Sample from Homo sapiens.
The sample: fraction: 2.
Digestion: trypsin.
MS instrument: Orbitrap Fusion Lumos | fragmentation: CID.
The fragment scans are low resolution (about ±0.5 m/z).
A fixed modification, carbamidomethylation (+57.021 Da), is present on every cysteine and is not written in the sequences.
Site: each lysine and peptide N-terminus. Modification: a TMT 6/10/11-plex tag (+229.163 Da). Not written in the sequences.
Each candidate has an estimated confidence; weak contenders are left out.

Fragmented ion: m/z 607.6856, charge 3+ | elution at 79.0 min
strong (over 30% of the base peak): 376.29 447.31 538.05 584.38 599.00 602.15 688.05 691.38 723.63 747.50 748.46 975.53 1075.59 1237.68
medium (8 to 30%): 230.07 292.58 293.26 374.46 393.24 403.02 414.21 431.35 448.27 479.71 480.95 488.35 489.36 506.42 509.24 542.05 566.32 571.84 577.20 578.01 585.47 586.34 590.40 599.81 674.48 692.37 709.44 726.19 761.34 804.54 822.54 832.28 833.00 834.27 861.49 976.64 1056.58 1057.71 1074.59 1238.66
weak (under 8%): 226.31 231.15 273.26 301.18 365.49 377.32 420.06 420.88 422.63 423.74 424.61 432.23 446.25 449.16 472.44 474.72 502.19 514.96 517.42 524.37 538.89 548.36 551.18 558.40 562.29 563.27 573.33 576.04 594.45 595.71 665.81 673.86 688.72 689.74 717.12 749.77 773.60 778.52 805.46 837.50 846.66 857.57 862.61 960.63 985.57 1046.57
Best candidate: ALYNIGNVYHAK
Est. probability: 50%
Other contenders: ALYNLGNVYHAK (50%)
Neutral mass: 1820.035 Da
Identified fragments, taking the likeliest candidate: {"376.29": "y1", "447.31": "y2", "584.38": "y3", "747.50": "y4", "374.46": "y4^2+", "960.63": "y6", "509.24": "y7^2+", "761.34": "y11^2+", "301.18": "b1", "414.21": "b2", "691.38": "b4", "804.54": "b5", "861.49": "b6", "431.35": "b6^2+", "975.53": "b7", "488.35": "b7^2+", "1074.59": "b8", "538.05": "b8^2+", "1237.68": "b9", "688.05": "b10^2+", "723.63": "b11^2+", "1056.58": "b8-H2O", "273.26": "a1", "566.32": "y3-H2O or y8^2+", "377.32": "y1 isotope", "448.27": "y2 isotope", "585.47": "y3 isotope", "692.37": "b4 isotope", "748.46": "y4 isotope", "805.46": "b5 isotope", "862.61": "b6 isotope", "976.64": "b7 isotope", "1238.66": "b9 isotope"}